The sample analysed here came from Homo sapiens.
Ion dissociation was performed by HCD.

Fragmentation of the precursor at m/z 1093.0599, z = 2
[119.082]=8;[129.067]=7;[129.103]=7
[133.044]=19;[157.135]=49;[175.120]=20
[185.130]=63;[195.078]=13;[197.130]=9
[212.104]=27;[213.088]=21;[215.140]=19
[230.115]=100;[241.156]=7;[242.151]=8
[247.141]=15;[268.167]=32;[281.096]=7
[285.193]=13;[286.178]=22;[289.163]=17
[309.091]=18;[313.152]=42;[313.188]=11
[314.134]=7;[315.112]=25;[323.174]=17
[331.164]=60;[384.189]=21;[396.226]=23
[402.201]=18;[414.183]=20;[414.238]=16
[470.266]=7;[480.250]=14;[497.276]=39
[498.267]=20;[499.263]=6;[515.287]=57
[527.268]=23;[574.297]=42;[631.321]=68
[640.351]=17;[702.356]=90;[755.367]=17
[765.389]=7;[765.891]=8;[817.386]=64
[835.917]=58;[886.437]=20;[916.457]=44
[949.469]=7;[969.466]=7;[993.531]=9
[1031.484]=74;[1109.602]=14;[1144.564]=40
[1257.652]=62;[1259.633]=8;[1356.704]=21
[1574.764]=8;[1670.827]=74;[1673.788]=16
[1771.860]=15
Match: AITQTPGC(+57.02)VLLDVDAGPSTNR - 0.99
PTMs: carbamidomethylation on C8
Elemental formula: C91H153N27O33S
Theoretical neutral mass: 2184.0845 Da
Precursor mass error: +9.5 ppm
Cleavages seen: 15 of 20
Matched peaks: [(129.07, "internal-AG"), (133.04, "imm(C(cam))"), (157.14, "a2"), (175.12, "y1"), (185.13, "b2"), (197.13, "internal-IT-H2O"), (212.10, "internal-TQ-H2O"), (215.14, "internal-IT"), (230.12, "internal-TQ"), (268.17, "b3-H2O"), (286.18, "b3"), (289.16, "y2"), (313.15, "internal-AGPS"), (315.11, "internal-PGC(+57.02)"), (331.16, "internal-TQT"), (384.19, "internal-QTPG"), (396.23, "b4-H2O"), (414.18, "internal-PGC(+57.02)V"), (414.24, "b4"), (497.28, "b5-H2O"), (515.29, "b5"), (527.27, "internal-PGC(+57.02)VL"), (574.30, "y5"), (631.32, "y6"), (640.35, "internal-PGC(+57.02)VLL"), (702.36, "y7"), (817.39, "y8"), (835.92, "y16²⁺"), (886.44, "y17²⁺"), (916.46, "y9"), (1031.48, "y10"), (1144.56, "y11"), (1257.65, "y12"), (1356.70, "y13"), (1670.83, "y16"), (1771.86, "y17")]